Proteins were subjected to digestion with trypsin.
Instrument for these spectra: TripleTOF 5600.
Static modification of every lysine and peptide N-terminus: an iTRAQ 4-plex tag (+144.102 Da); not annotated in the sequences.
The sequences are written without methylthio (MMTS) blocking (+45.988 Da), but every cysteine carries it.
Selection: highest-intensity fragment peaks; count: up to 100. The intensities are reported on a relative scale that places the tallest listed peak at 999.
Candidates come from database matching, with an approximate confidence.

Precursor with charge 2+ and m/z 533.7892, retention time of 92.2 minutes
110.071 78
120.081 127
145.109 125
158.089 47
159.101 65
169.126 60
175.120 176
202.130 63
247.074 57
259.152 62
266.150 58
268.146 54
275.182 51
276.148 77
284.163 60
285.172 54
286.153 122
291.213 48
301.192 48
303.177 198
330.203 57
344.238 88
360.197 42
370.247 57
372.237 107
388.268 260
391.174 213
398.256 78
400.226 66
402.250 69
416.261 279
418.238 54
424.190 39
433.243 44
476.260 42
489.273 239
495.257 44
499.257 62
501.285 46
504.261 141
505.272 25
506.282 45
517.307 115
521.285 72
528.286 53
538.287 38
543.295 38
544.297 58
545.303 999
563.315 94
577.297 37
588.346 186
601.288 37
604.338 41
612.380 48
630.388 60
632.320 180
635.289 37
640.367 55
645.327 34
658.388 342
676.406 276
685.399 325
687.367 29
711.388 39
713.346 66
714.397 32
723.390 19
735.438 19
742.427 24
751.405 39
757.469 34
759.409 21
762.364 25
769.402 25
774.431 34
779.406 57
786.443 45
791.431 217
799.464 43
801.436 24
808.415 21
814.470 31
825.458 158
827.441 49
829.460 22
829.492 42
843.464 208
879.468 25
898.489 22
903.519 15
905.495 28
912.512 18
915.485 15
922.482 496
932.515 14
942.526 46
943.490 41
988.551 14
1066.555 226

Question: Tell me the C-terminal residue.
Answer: Arginine, R.

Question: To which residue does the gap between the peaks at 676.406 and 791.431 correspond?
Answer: The difference is 115.025, which corresponds to aspartate (D), residue mass 115.027.

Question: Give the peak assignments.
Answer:
m/z 175.12: y1 +R
m/z 676.41: y5
m/z 791.43: y6 +D
m/z 276.15: b1 +M
m/z 391.17: b2 +D
m/z 504.26: b3 +I
m/z 632.32: b4 +Q
m/z 158.09: y1-NH3
m/z 418.24: y3-NH3
m/z 330.20: y5-NH3++
m/z 762.36: b5-NH3
m/z 476.26: a3
m/z 120.08: Imm-F
m/z 145.11: intact tag

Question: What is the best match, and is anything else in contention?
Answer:
- MDIQFIR [0.98]

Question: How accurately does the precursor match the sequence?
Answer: Since the calculated m/z is 533.7954, the error works out to -11.7 ppm.